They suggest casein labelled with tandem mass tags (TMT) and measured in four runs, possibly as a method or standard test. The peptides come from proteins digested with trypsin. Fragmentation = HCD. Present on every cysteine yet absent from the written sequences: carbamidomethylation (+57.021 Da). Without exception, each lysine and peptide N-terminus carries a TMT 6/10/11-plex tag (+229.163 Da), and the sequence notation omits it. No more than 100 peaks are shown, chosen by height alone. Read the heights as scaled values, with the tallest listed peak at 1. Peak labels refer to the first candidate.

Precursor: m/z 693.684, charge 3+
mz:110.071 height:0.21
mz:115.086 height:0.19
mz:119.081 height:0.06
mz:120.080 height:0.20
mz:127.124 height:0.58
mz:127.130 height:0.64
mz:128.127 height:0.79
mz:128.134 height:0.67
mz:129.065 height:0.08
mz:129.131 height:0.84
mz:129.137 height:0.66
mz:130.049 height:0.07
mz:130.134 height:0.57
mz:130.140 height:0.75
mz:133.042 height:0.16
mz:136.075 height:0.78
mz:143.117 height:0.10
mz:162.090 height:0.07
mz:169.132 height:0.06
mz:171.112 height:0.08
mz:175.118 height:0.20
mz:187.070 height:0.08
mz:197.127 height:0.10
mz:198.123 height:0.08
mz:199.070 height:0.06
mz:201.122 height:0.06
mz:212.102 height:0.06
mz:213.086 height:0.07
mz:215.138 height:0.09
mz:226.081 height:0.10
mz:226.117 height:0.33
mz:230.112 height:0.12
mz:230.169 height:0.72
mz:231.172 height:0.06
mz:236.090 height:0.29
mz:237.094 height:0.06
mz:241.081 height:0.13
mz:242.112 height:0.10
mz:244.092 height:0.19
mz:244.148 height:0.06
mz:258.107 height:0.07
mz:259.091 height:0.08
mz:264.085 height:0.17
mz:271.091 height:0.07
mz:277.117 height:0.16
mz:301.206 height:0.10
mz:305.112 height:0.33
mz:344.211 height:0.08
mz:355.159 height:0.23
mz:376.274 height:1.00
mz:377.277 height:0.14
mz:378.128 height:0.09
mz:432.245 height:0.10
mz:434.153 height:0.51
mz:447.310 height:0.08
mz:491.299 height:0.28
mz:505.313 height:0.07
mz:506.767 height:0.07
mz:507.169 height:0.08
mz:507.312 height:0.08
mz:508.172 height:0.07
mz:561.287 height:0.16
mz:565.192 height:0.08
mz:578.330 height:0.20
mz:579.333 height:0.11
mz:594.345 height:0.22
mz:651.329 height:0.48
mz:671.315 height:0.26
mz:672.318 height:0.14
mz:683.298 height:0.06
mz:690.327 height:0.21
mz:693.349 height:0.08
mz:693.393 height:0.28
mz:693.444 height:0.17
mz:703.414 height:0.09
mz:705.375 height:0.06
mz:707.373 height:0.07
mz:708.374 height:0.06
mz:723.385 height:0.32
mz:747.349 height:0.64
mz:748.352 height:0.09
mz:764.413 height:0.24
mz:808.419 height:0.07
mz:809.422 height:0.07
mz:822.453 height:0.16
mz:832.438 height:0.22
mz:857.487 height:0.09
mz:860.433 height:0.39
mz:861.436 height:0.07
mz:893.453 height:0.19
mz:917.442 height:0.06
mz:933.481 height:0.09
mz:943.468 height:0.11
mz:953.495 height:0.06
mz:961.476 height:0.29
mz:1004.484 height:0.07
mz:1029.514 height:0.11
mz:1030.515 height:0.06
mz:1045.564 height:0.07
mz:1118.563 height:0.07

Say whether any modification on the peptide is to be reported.
No, nothing to report.

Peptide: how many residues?
Its length is 14 residues.

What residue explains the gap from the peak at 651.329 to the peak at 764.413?
Delta = 113.084; match: leucine or isoleucine (L/I) (residue mass 113.084).

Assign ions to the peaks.
tag reporter = 127.124, tag reporter = 127.130, tag reporter = 128.127, tag reporter = 128.134, tag reporter = 129.131, tag reporter = 129.137, tag reporter = 130.134, tag reporter = 130.140, imm C(cam) = 133.042, cleaved tag = 230.169, cleaved tag isotope = 231.172, b1 = 301.206, int(PQE) = 355.159, y1 = 376.274, y1 isotope = 377.277, b2 = 432.245, y2 = 491.299, b3 = 561.287, y3 = 651.329, b4 = 690.327, b5 = 747.349, b5 isotope = 748.352, y4 = 764.413, a6 = 832.438, b6 = 860.433, b6 isotope = 861.436, y5 = 893.453, a7 = 933.481, b7-H2O = 943.468, b7 = 961.476, y6-NH3 = 1004.484, y7 = 1118.563

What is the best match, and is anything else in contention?
AMEEGLTPQEICDK (prob. 99%)

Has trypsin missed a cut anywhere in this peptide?
There are none.

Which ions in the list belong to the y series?
y1, y2, y3, y4, y5 and y7.

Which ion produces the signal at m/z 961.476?
The identity of the m/z 961.476 peak is b7: the first 7 residues (AMEEGLT), charge 1+.